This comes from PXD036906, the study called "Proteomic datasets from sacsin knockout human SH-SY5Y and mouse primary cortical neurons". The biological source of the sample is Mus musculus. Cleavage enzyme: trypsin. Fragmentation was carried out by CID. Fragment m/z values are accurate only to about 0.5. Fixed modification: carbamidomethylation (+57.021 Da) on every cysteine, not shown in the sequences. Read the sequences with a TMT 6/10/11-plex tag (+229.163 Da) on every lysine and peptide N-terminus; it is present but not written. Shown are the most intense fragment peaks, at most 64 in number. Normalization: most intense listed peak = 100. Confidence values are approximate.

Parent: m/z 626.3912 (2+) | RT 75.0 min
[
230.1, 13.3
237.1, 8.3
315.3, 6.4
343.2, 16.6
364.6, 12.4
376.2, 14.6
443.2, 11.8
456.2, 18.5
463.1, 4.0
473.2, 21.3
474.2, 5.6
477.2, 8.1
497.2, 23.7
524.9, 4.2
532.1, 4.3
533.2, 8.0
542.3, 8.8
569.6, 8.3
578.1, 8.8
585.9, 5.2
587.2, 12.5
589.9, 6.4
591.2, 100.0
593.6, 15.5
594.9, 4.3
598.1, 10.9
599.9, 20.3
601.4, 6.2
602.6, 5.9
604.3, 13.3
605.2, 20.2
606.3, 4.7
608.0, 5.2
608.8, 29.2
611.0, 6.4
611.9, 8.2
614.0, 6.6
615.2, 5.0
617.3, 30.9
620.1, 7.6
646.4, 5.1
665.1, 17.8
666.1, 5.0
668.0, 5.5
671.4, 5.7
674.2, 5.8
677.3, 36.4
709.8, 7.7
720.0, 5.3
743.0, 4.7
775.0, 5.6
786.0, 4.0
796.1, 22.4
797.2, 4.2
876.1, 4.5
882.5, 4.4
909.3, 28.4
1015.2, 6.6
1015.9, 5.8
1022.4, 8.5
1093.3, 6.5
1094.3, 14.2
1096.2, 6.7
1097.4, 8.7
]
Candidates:
* LLMSTTK	98%
Modified residues: only the fixed ones
Chemical formula: C50[13C]8H104N10[15N]2O15S
Monoisotopic mass: 1250.7674 Da
Precursor mass error: +0.4 ppm
Backbone bonds with an ion: 6 of 6
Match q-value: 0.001
From protein: Exosome complex component RRP46 (Exosc5, Q9CRA8)
Position in protein: 192-198
Protein's organism: Mus musculus
Observed mass: 1250.768 Da
Order not shown by the fragments: none
Fragment annotation: 343.2 (b1), 376.2 (y1), 456.2 (b2), 477.2 (y2), 578.1 (y3), 587.2 (b3), 617.3 (precursor-H2O 2+), 665.1 (y4), 666.1 (y4 M+1), 674.2 (b4), 796.1 (y5), 797.2 (y5 M+1), 909.3 (y6)